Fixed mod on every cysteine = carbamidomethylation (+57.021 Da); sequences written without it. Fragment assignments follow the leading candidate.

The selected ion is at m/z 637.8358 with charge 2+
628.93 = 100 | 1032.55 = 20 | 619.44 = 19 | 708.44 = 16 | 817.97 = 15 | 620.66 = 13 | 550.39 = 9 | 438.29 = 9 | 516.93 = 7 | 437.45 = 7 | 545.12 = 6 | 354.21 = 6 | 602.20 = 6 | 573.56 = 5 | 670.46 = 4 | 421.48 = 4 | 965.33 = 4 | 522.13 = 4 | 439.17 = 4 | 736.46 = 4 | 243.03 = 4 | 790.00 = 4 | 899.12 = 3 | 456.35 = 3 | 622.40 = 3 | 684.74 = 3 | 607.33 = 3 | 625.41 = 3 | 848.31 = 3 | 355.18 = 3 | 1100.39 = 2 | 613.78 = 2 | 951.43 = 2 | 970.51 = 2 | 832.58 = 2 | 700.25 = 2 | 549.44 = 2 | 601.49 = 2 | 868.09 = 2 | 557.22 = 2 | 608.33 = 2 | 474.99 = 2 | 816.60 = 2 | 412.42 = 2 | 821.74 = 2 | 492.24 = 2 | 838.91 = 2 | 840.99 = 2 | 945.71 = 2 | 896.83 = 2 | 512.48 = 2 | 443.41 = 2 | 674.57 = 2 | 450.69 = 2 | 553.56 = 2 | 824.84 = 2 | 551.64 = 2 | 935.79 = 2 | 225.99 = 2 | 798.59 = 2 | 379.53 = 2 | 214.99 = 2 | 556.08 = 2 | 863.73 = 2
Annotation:
628.93  precursor-H2O^2
1032.55  y8
708.44  y5
550.39  b5-NH3
516.93  y8^2
545.12  y4
243.03  b2
1100.39  b9
970.51  b8-NH3
Putative peptide: QNPNLYWALR
Reliability: 99%
Modifications: none
Formula: C59H87N17O15
Theoretical neutral mass: 1273.6568 Da
Matched intensity: 47%
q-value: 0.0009

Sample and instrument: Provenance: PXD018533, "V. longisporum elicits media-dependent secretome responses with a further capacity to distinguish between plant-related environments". The specimen is from Verticillium longisporum. Recorded for this sample: strain: Vl43; material: culture supernatant (exoproteome); medium: simulated xylem medium; time: 4 days in test medium after 4 days pre-culture. Protease for the digest: trypsin. How were the spectra acquired? On LTQ Orbitrap Velos, using CID. Fragment tolerance: 0.5 m/z.